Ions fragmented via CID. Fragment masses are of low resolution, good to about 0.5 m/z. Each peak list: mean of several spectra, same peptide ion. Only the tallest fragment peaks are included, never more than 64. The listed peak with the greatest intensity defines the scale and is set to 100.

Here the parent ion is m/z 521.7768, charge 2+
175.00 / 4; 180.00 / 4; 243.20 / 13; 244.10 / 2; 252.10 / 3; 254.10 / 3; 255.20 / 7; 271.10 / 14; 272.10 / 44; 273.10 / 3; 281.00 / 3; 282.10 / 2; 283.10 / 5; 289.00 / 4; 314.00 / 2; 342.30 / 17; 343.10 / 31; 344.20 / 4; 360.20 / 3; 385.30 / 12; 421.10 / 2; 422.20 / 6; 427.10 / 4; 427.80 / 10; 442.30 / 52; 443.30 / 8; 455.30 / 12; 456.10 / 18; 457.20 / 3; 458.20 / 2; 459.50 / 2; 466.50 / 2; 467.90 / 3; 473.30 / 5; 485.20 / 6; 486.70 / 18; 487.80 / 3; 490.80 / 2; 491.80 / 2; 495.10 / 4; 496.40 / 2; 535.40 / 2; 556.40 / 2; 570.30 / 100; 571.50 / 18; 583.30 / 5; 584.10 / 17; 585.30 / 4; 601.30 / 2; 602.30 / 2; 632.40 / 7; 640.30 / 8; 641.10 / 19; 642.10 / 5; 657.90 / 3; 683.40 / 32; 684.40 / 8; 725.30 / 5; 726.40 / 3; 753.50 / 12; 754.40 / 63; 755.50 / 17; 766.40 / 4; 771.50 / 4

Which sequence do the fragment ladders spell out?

Given a precursor m/z of 521.7768 and a charge of 2+, the neutral mass equals 1041.539 Da.

Starting from water plus a proton (19.018), the y series reads from the C-terminus:
y1 175.00: +155.98 = R
y2 272.10: +97.10 = P
y3 385.30: +113.20 = L/I
y4 442.30: +57.00 = G
y 570.30: +128.00 = a gap, perhaps K/Q, or A + G
y 683.40: +113.10 = L/I
y 754.40: +71.00 = A
Step from the last y ion to MH+: 288.15 = a gap, not read here

b series from the N-terminal end, starting value H+ (1.007):
b 289.00: +287.99 = a gap, not read here
b 360.20: +71.20 = A
b 473.30: +113.10 = L/I
b 601.30: +128.00 = a gap, perhaps K/Q, or A + G
b 771.50: +170.20 = a gap, perhaps A + V, or G + L/I
From the last b ion up to MH+ less water: 253.04 = a gap, perhaps P + R

Sequence with mass gaps: <gap 287.99>AL<gap 128.00>GLPR. Leu and Ile weigh the same, so both are written L.

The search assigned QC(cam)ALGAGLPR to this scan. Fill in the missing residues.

QC(cam) accounts for the 287.99 gap (calc. 288.089).
GA accounts for the 128.00 gap (calc. 128.059).
Total: 1041.539 Da calculated, 1041.539 Da from the precursor.

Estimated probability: 0.99
Peaks accounted for:
175.00 y1
254.10 y2-H2O
255.20 y2-NH3
271.10 b2-H2O
272.10 y2
289.00 b2
342.30 y7 2+
343.10 b3-NH3
360.20 b3
385.30 y3
442.30 y4
443.30 y4 M+1
455.30 b4-H2O
456.10 b4-NH3
457.20 b4-NH3 M+1
473.30 b4
570.30 y6
583.30 b6-H2O
601.30 b6
640.30 b7-H2O
683.40 y7
684.40 y7 M+1
754.40 y8
755.50 y8 M+1
771.50 b8